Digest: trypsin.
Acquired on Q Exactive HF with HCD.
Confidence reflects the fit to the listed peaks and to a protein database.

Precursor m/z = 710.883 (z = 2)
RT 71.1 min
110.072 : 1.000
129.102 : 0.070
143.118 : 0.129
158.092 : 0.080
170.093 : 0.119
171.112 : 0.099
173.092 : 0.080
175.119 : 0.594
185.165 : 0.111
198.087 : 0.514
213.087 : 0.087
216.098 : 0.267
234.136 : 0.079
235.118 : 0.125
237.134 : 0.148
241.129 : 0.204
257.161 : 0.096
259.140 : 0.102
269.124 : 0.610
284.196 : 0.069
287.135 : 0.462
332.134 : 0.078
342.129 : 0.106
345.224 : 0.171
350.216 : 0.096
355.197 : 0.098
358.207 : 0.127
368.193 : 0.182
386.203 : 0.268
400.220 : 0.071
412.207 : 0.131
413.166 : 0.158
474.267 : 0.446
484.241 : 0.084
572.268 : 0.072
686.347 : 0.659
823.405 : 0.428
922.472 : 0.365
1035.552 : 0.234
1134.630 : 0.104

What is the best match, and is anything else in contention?
GGTAVLVHPDEAVR [firm, 99%]

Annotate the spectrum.
mz,ion
175.119,y1
345.224,y3
474.267,y4
686.347,y6
823.405,y7
412.207,y7(2+)
922.472,y8
1035.552,y9
1134.630,y10
216.098,b3
287.135,b4
386.203,b5
158.092,y1-NH3
257.161,y2-NH3
572.268,y5-NH3
198.087,b3-H2O
269.124,b4-H2O
368.193,b5-H2O
259.140,a4
358.207,a5
143.118,internal-AV-CO
171.112,internal-AV
173.092,internal-TA
213.087,internal-PD
235.118,internal-HP
237.134,internal-VH
284.196,internal-AVL
342.129,internal-PDE
350.216,internal-LVH
413.166,internal-PDEA
110.072,imm(H)

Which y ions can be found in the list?
y1, y3, y4, y6, y7, y8, y9 and y10.

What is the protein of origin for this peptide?
Dynein regulatory complex protein 1 (DRC1, P0DL09), residues 564 to 577.